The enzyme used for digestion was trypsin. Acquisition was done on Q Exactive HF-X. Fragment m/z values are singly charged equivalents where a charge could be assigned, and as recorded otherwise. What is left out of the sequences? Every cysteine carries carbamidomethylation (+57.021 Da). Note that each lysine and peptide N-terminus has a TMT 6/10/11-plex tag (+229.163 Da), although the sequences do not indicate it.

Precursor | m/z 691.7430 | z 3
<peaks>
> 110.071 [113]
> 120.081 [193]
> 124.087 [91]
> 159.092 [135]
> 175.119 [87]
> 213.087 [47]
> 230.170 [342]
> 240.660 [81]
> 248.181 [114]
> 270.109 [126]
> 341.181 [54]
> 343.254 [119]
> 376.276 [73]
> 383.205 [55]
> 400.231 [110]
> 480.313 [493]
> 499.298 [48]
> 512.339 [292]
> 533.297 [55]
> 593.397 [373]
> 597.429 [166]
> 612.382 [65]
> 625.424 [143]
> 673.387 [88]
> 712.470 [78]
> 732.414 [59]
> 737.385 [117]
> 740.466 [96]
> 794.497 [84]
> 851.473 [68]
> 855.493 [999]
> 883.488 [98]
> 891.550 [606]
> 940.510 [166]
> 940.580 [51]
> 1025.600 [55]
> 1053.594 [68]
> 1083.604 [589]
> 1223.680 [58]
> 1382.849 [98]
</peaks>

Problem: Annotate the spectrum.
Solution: 794.497 -> y5; 891.550 -> y6; 343.254 -> b1; 480.313 -> b2; 240.660 -> b2++; 593.397 -> b3; 740.466 -> b4; 855.493 -> b5; 1083.604 -> b7; 533.297 -> b7-H2O++; 712.470 -> a4; 512.339 -> internal-PGK; 625.424 -> internal-PGKI; 110.071 -> imm. H; 120.081 -> imm. F; 230.170 -> tag ion

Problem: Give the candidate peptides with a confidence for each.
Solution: IHLFDIDVPGKITF
Estimated probability: 99%

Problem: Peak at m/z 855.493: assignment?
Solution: m/z 855.493 = b5; the first 5 residues (IHLFD), charge 1+.

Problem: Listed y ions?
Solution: y5 and y6.

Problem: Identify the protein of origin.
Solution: Omega-amidase NIT2 (NIT2, Q9NQR4), residues 113 to 126.

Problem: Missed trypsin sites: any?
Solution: The chain stayed uncut after K11, which makes 1.